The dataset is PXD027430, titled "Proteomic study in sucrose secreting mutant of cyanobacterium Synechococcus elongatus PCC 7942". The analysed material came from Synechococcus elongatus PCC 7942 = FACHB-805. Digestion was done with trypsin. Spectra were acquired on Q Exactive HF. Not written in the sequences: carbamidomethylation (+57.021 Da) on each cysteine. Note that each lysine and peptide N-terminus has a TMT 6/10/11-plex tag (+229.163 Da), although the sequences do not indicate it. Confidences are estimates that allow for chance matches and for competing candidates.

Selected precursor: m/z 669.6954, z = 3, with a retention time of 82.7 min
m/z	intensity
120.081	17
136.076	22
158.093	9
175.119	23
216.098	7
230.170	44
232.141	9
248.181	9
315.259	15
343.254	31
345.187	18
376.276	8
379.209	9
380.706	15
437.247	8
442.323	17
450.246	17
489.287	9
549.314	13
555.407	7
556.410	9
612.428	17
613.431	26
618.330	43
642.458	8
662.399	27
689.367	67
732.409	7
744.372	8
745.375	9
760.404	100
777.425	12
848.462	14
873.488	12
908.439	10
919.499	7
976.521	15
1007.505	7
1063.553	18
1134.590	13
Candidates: {"STAEAAIASGAADLVAFGR": 0.99}
PTMs: only the fixed ones; Precursor error: +0.4 ppm; Share of listed intensity explained: 69%; Bond coverage: 16 of 18; Neutral mass: 2006.064 Da; Stretches of unproven order: S1-A3
What each peak is:
y1 +R	175.119
y2 +G	232.141
y3 +F	379.209
y4 +A	450.246
y5 +V	549.314
y6 +L	662.399
y7 +D	777.425
y8 +A	848.462
y9 +A	919.499
y10 +G	976.521
y11 +S	1063.553
y12 +A	1134.590
b3 +STA	489.287
b4 +E	618.330
b5 +A	689.367
b6 +A	760.404
b7 +I	873.488
y1-NH3	158.093
y7-NH3²⁺	380.706
a6	732.409
ASG internal	216.098
Imm-F	120.081
intact tag	230.170